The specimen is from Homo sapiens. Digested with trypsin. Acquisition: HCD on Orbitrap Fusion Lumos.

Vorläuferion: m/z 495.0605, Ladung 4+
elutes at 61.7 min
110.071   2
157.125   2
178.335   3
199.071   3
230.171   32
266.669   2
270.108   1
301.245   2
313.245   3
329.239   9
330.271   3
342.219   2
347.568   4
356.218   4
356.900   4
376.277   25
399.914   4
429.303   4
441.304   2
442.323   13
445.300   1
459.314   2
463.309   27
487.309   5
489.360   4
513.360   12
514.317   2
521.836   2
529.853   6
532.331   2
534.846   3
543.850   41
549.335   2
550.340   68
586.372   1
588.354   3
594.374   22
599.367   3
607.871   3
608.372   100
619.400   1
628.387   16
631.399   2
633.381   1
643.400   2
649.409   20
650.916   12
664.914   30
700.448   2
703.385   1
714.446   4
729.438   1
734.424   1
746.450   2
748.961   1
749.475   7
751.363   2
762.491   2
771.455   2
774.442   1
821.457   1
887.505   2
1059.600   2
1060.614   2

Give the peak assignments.
mz,ion
230.171,tag ion
266.669,y3-H2O^2
301.245,a1
329.239,b1
376.277,y1
441.304,int TK(tmt)-H2O
442.323,b2
445.300,y2-H2O
459.314,int TK(tmt)
463.309,y2
487.309,int K(tmt)E
513.360,b3
532.331,y3-H2O
534.846,b6-H2O^2
543.850,b6^2
550.340,y3
588.354,int TK(tmt)E
599.367,b7-H2O^2
608.372,b7^2
628.387,b4
631.399,y4-H2O
649.409,y4
664.914,b8^2
703.385,int DTK(tmt)E
714.446,b9^2
729.438,b5
748.961,b10-H2O^2
762.491,y5

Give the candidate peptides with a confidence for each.
#1 (tmt)-VLADTK(tmt)ELVSSK(tmt): 99%

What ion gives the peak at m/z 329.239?
Identity of m/z 329.239: b1 - the first residue (V), charge 1+.

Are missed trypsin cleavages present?
1, C-terminal to K6.

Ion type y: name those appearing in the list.
y1, y2, y3, y4 and y5.